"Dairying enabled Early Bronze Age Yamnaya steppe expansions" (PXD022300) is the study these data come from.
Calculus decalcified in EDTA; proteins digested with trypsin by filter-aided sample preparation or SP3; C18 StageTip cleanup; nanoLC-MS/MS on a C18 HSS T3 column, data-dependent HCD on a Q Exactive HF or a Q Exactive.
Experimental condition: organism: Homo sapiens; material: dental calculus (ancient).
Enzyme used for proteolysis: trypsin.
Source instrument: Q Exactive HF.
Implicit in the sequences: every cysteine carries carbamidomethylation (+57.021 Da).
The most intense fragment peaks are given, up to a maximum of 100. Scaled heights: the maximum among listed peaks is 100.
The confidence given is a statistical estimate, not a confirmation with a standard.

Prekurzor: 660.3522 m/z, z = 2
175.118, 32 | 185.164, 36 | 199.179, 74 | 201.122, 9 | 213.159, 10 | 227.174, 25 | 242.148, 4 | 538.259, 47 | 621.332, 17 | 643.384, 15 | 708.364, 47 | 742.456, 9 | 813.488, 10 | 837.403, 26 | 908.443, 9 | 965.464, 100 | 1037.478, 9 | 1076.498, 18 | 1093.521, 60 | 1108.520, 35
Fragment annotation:
| m/z | ion |
|---|---|
| 175.12 | y1 |
| 621.33 | y5 |
| 708.36 | y6 |
| 837.40 | y7 |
| 908.44 | y8 |
| 965.46 | y9 |
| 1093.52 | y10 |
| 227.17 | b2 |
| 1076.50 | y10-NH3 |
| 538.26 | y10-H2O^2+ |
| 199.18 | a2 |
| 242.15 | int(IQ) |
Proposed peptide: IIQGAESGEFLR - confident
Molecular formula: C58H94N16O19
Calculated mass: 1318.6881 Da
Mass error: +1.3 ppm
Backbone bonds with an ion: 7 of 11
Residues whose order the peaks leave open: G8-L11